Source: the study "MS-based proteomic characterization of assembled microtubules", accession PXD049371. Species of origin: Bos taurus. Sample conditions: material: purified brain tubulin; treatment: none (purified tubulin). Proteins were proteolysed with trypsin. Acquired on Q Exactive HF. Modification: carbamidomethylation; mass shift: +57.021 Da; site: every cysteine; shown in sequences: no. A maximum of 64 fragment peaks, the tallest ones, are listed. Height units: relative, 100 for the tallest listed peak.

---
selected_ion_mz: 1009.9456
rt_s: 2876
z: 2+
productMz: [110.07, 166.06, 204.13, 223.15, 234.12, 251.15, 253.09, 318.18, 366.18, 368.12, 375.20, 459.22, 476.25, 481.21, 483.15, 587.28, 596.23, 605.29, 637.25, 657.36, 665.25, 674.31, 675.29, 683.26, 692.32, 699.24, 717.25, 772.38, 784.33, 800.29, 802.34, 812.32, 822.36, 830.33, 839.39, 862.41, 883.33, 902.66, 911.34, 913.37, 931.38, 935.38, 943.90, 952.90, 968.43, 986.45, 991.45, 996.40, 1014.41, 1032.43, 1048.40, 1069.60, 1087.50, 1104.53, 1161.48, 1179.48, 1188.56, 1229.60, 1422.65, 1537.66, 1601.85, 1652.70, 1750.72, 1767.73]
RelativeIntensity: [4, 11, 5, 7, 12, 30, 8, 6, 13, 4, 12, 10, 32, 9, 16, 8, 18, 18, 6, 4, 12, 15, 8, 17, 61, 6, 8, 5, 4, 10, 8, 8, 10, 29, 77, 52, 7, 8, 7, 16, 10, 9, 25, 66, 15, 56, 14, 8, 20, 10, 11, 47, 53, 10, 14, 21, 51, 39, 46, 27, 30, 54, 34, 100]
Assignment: IHDDDSFTTFFSETGNGK via the M+1 peak, 99%
Explained intensity: 77%
Bond coverage: 16 of 17
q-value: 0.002
Measured neutral mass: 2017.877 Da (M+1 peak)
Residues the ladder does not order: G17-K18
Peak annotations: [(110.07, "immonium H"), (204.13, "y2"), (223.15, "a2"), (251.15, "b2"), (253.09, "int. HD"), (318.18, "y3"), (366.18, "b3"), (368.12, "int. HDD"), (375.20, "y4"), (459.22, "y5-NH3"), (476.25, "y5"), (481.21, "b4"), (483.15, "int. HDDD"), (587.28, "y6-H2O"), (596.23, "b5"), (605.29, "y6"), (665.25, "b6-H2O"), (674.31, "y7-H2O"), (675.29, "y7-NH3"), (683.26, "b6"), (692.32, "y7"), (812.32, "b7-H2O"), (822.36, "b14++"), (830.33, "b7"), (839.39, "y8"), (913.37, "b8-H2O"), (931.38, "b8"), (943.90, "y17-H2O++"), (952.90, "y17++"), (968.43, "y9-H2O"), (986.45, "y9"), (1014.41, "b9-H2O"), (1032.43, "b9"), (1087.50, "y10"), (1161.48, "b10-H2O"), (1179.48, "b10"), (1188.56, "y11"), (1422.65, "y13"), (1537.66, "y14"), (1652.70, "y15"), (1750.72, "y16-NH3"), (1767.73, "y16")]